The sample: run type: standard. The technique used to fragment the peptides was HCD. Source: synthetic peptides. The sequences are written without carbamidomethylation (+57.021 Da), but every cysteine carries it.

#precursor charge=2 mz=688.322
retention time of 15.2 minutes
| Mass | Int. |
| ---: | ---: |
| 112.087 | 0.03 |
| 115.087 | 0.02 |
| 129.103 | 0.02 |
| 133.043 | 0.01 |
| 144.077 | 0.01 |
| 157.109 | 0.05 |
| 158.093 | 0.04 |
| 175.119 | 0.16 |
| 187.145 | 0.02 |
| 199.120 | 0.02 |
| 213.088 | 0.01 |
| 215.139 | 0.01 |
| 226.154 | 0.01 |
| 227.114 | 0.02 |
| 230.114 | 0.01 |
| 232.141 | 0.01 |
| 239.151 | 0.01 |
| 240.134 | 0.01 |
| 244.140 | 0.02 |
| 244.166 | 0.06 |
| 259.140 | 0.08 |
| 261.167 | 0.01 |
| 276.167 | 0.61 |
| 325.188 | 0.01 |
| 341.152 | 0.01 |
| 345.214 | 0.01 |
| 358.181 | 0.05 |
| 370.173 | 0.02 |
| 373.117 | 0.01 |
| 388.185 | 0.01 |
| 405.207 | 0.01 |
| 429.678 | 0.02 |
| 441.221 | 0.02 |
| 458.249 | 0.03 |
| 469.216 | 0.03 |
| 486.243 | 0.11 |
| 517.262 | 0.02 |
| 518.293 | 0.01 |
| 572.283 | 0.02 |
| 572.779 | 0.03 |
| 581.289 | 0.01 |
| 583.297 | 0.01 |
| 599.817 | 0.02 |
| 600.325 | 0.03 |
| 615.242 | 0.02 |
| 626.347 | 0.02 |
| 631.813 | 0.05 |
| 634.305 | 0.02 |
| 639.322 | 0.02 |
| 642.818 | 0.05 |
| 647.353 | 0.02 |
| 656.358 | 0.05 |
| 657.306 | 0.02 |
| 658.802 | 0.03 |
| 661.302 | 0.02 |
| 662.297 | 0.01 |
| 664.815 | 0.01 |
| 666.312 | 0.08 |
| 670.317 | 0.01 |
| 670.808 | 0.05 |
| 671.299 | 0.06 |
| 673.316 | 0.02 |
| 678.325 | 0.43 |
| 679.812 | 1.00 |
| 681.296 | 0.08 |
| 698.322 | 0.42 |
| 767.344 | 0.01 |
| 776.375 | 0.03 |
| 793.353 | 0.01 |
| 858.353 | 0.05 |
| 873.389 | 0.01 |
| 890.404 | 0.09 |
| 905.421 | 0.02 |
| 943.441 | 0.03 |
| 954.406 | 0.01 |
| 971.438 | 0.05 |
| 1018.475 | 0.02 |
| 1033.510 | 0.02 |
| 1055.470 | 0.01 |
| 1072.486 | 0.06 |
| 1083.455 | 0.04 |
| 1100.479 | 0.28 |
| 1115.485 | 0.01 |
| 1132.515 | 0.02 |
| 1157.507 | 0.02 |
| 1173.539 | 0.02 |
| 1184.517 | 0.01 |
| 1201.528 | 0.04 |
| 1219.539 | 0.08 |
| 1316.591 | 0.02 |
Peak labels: 112.087 (immonium R-NH3), 133.043 (immonium C(cam)), 157.109 (y1-H2O+), 158.093 (y1-NH3+), 175.119 (y1+), 213.088 (internal PD), 227.114 (b2-NH3+), 244.140 (b2+), 259.140 (y2-NH3+), 276.167 (y2+), 358.181 (b3+), 373.117 (internal PDC), 388.185 (y3-NH3+), 405.207 (y3+), 429.678 (b7++), 458.249 (a4+), 469.216 (b4-NH3+), 486.243 (b4+), 518.293 (y4+), 583.297 (b5+), 615.242 (internal PDCLE), 661.302 (y5-NH3+), 678.325 (y5+), 679.812 (prec-NH3++), 681.296 (b6-NH3+), 698.322 (b6+), 793.353 (y6+), 858.353 (b7+), 890.404 (y7+), 943.441 (a8+), 954.406 (b8-NH3+), 971.438 (b8+), 1072.486 (a9+), 1083.455 (b9-NH3+), 1100.479 (b9+), 1115.485 (y9-NH3+), 1132.515 (y9+), 1173.539 (a10+), 1201.528 (b10+), 1219.539 (y10+)
First choice: RSNQPDCLETR
Confidence in the match: confident, 99%
Modifications: only the fixed ones
Chemical formula: C53H90N20O21S
Share of listed intensity explained: 78%
Backbone bonds with an ion: 10 of 10
Stretches of unproven order: none